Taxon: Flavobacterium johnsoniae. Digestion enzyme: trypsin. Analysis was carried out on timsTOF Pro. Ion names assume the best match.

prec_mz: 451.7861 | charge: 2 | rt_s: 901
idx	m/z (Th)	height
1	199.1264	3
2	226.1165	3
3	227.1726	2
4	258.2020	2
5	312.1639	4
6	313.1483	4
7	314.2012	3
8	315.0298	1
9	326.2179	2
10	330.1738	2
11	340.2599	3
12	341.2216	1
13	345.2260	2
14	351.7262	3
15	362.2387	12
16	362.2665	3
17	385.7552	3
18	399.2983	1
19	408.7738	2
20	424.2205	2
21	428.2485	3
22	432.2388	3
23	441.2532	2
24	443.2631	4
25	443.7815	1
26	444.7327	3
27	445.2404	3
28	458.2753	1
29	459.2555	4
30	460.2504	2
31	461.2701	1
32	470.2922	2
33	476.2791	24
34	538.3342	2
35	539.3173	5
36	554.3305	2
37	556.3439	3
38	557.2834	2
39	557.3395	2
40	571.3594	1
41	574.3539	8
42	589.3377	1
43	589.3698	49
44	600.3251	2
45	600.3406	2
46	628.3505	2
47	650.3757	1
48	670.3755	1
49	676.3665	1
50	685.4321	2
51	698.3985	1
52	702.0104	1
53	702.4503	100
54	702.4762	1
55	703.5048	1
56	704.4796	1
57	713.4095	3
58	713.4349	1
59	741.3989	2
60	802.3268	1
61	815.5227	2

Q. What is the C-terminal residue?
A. K = lysine.

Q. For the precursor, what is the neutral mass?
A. 901.558 Da, which is the difference m/z − 1.00728 multiplied by 2.

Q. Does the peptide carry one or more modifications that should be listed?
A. Modifications to report: none.

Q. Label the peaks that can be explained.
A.
- 362.2387: y3+ +SKK
- 476.2791: y4+ +N
- 589.3698: y5+ +L
- 702.4503: y6+ +L
- 351.7262: y6++
- 815.5227: y7+ +I
- 314.2012: b3+ +SIL
- 628.3505: b6+ +LNS
- 458.2753: y4-H2O+
- 459.2555: y4-NH3+
- 571.3594: y5-H2O+
- 685.4321: y6-NH3+
- 443.2631: prec-NH3++
- 227.1726: internal-IL
- 312.1639: internal-NSK-H2O
- 330.1738: internal-NSK
- 428.2485: internal-LLNS

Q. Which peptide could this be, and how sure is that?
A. SILLNSKK
P(correct): 98%

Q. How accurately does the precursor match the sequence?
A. Calculated m/z: 451.7871; error: -2.2 ppm.

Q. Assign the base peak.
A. You are looking at y6+ at m/z 702.4503, which corresponds to the last 6 residues (LLNSKK), charge 1+.

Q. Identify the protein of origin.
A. TolC family protein (BKM63_20995, A0A1J7BMJ5), residues 403 to 410 (not unique: other genes encoding it, 1).

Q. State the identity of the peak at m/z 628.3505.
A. The peak at m/z 628.3505 is assigned to b6+, which represents the first 6 residues (SILLNS), charge 1+.